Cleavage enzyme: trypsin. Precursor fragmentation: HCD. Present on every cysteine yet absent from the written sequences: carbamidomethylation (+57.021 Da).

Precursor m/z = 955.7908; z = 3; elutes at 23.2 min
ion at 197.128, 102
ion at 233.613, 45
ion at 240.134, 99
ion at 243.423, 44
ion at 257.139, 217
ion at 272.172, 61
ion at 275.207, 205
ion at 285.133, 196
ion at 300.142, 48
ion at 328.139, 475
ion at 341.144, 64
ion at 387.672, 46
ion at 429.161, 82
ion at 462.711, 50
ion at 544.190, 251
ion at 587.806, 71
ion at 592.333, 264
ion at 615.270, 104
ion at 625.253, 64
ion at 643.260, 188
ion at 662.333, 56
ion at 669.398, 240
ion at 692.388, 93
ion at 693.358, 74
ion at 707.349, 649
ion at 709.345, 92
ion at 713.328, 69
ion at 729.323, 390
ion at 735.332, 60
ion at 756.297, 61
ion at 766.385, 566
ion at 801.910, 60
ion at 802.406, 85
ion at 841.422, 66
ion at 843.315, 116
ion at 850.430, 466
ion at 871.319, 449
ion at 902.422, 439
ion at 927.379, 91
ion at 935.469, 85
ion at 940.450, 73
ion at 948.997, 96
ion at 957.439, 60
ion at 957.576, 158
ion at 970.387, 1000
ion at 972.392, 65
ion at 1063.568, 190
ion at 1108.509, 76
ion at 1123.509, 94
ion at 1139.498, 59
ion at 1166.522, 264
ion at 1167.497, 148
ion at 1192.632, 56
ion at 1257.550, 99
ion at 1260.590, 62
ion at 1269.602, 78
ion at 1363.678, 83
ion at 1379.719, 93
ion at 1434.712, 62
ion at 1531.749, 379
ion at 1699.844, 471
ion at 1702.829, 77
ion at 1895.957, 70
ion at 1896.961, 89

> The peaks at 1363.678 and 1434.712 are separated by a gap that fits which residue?
The residue matching the gap of 71.034 is alanine (A), residue mass 71.037.

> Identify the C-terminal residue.
Lysine, symbol K.

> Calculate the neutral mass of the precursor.
Neutral mass: 2864.351 Da; formula: (m/z − 1.00728) × 3.

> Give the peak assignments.
275.207 [y2 +KK], 592.333 [y5 +TSE], 707.349 [y6 +D], 935.469 [y8 +EV], 1063.568 [y9 +K], 1363.678 [y12 +GDQ], 1434.712 [y13 +A], 1531.749 [y14 +P], 766.385 [y14(2+)], 801.910 [y15(2+) +A], 1699.844 [y16 +P], 850.430 [y16(2+)], 1895.957 [y18 +PV], 1269.602 [y24(2+)], 328.139 [b2 +(+43.01)-FH], 756.297 [b6], 871.319 [b7 +D], 970.387 [b8 +V], 1166.522 [b10 +PV], 587.806 [y10-NH3(2+)], 709.345 [y13-NH3(2+)], 841.422 [y16-H2O(2+)], 1260.590 [y24-H2O(2+)], 957.439 [b18-NH3(2+)], 300.142 [a2], 197.128 [int. VP], 240.134 [int. APA], 341.144 [int. PAGD], 429.161 [int. PDTD], 544.190 [int. PDTDD], 643.260 [int. PDTDDV], 802.406 [y15(2+) 13C], 1896.961 [y18 13C]

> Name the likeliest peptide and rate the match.
(+43.01)-FHPDTDDVPVPAPAGDQKEVDTSEKK (99%)

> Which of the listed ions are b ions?
b2, b6, b7, b8 and b10.

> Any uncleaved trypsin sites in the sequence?
Missed sites: 2, after K18 and K25.